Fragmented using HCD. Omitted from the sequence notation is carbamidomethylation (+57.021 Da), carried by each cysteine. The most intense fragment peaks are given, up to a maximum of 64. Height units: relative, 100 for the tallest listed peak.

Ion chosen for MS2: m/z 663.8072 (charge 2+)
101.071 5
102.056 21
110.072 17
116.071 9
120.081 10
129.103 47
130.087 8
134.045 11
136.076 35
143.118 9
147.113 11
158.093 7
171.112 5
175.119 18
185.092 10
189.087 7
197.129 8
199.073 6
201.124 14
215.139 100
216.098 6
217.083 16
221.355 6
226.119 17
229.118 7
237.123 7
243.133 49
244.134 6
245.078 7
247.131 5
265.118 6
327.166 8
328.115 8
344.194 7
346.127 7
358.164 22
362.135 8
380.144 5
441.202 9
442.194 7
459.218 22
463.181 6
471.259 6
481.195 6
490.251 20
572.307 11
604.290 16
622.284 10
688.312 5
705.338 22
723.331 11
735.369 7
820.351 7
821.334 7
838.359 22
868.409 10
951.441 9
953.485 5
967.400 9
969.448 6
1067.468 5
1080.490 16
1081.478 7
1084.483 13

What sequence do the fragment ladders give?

The precursor at m/z 663.8072 with charge 2+ has a neutral mass of 1325.600 Da.

Start at 19.018 (water plus a proton) and follow the y series from the C-terminus:
y1 134.045: +115.027 = D
y2 247.131: +113.086 = L/I
y4 490.251: +243.120 = a gap that may be D + K, or G + W, or R + S (this step gives no order)
y5 604.290: +114.039 = N
y6 705.338: +101.048 = T
y7 868.409: +163.071 = Y
y8 969.448: +101.039 = T
y9 1084.483: +115.035 = D
Going from the last y ion to the whole peptide (MH+): 242.12 = a gap that may be E + L/I, or K + N (this step gives no order)

b series, N-terminal end first, starting from the mass of a proton (1.007):
b2 243.133: +242.126 = a gap that may be E + L/I, or K + N (this step gives no order)
b3 358.164: +115.031 = D
b5 622.284: +264.120 = a gap that may be T + Y (this step gives no order)
b6 723.331: +101.047 = T
b 1080.490: +357.159 = unidentified residues
(MH+ - H2O) less the final b ion: 228.11 = a gap that may be D + L/I, or E + V, or M + P (this step gives no order)

The steps fix [gap 242.126]DTYTN[gap 243.120]LD, where a mass stands for residues that they leave open. Each L may be isoleucine.

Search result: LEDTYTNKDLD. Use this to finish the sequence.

Gap 242.126 -> LE (242.127)
Gap 243.120 -> KD (243.122)
The whole peptide comes to 1325.599 Da, against 1325.600 measured.

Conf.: secure
Annotation: 134.045 [y(1)], 247.131 [y(2)], 490.251 [y(4)], 604.290 [y(5)], 705.338 [y(6)], 868.409 [y(7)], 969.448 [y(8)], 1084.483 [y(9)], 243.133 [b(2)], 358.164 [b(3)], 622.284 [b(5)], 723.331 [b(6)], 1080.490 [b(9)], 229.118 [y(2)-H2O], 688.312 [y(6)-NH3], 951.441 [y(8)-H2O], 1067.468 [y(9)-NH3], 441.202 [b(4)-H2O], 820.351 [b(7)-NH3], 215.139 [a(2)], 189.087 [DT-CO internal], 199.073 [DT-H2O internal], 216.098 [TN internal], 217.083 [DT internal], 237.123 [TY-CO internal], 245.078 [ED internal], 265.118 [TY internal], 328.115 [EDT-H2O internal], 344.194 [TNK internal], 346.127 [EDT internal], 362.135 [DTY-H2O internal], 380.144 [DTY internal], 459.218 [TNKD internal], 471.259 [NKDL internal], 481.195 [DTYT internal], 102.056 [imm E], 136.076 [imm Y]